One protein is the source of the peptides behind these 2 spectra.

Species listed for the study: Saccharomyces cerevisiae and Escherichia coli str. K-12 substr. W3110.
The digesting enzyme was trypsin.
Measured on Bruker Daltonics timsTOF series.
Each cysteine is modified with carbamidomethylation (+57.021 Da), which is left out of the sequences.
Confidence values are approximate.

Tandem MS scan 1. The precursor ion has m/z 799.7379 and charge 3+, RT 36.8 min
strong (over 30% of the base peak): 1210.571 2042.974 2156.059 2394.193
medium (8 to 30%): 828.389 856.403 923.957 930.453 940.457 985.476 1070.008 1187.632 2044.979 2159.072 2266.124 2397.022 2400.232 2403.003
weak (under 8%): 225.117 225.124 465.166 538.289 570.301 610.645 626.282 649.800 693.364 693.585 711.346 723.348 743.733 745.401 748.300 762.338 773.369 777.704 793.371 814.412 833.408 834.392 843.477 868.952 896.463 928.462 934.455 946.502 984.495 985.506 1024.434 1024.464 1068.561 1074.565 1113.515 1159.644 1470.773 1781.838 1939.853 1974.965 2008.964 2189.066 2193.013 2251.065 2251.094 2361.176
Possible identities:
1. IQLYVARDDLPEGVYNEQFK (99%)
Annotated peaks: 2156.06 = y18; 2042.97 = y17; 1210.57 = y10; 1187.63 = b10; 940.46 = y16++; 2266.12 = y19-H2O; 828.39 = y6; 1070.01 = y18-NH3++; 923.96 = b16++; 1074.57 = b9; 985.51 = y8 iso1; 1159.64 = a10; 1470.77 = b13; 1113.52 = y9; 984.50 = y8; 2251.09 = b19; 225.12 = b2-NH3

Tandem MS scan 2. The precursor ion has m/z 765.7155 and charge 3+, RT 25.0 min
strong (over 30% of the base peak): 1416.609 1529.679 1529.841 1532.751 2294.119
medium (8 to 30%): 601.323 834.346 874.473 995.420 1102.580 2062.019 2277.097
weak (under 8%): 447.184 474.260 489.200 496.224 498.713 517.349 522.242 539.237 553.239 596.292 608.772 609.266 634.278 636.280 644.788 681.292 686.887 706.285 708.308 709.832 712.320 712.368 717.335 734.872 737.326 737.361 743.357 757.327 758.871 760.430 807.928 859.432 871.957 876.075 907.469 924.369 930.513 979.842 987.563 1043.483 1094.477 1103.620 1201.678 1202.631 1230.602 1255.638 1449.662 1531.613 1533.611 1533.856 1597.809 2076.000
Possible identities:
1. SEQHAQGADAVVDLNNELKTR (99%)
Annotated peaks: 1102.58 = y9; 995.42 = b10; 601.32 = y10++; 2062.02 = y19-NH3; 874.47 = y7; 1094.48 = b11; 517.35 = y4; 553.24 = b5; 760.43 = y6; 924.37 = b9; 539.24 = b11-NH3++; 1597.81 = y15-NH3; 907.47 = y17++; 987.56 = y8; 681.29 = b6; 489.20 = b10-H2O++; 871.96 = y16++; 807.93 = y15++

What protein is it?
Lysine--tRNA ligase (lysS, Q8XD57, Escherichia coli).

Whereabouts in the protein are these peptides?
SEQHAQGADAVVDLNNELKTR (2-22), IQLYVARDDLPEGVYNEQFK (95-114).

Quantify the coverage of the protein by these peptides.
That is 41 of 505 residues, so 8%.